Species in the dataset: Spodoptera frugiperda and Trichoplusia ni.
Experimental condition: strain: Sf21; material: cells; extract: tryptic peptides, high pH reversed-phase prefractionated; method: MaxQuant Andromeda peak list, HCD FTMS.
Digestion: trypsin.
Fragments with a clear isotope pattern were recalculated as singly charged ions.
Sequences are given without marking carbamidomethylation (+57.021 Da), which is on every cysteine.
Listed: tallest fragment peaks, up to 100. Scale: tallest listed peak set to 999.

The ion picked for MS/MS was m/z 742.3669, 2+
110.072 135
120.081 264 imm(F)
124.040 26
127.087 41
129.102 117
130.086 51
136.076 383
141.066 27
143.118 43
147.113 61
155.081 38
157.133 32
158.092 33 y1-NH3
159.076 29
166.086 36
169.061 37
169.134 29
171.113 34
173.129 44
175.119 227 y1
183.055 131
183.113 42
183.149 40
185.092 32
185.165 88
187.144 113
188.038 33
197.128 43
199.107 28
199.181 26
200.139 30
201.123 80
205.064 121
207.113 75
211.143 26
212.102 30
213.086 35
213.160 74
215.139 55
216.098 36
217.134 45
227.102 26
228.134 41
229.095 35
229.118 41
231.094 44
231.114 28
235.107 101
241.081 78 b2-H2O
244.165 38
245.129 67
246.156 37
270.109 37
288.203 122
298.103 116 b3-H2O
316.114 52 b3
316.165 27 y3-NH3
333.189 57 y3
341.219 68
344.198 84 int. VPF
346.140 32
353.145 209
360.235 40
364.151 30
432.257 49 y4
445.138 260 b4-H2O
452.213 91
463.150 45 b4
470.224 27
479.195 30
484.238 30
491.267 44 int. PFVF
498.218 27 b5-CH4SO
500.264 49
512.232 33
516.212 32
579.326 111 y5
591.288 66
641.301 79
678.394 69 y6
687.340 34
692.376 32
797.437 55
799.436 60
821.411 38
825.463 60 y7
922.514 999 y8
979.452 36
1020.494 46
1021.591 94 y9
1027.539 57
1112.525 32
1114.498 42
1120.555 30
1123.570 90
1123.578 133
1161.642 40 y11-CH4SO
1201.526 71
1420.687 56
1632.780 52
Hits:
- EEGM[Oxidation]VPFVFVGTR	very strong
Modified residues: oxidation on M4 | Formula: C67H102N16O20S | Monoisotopic mass: 1482.7177 Da | Precursor mass error: +1.0 ppm | Explained intensity: 37%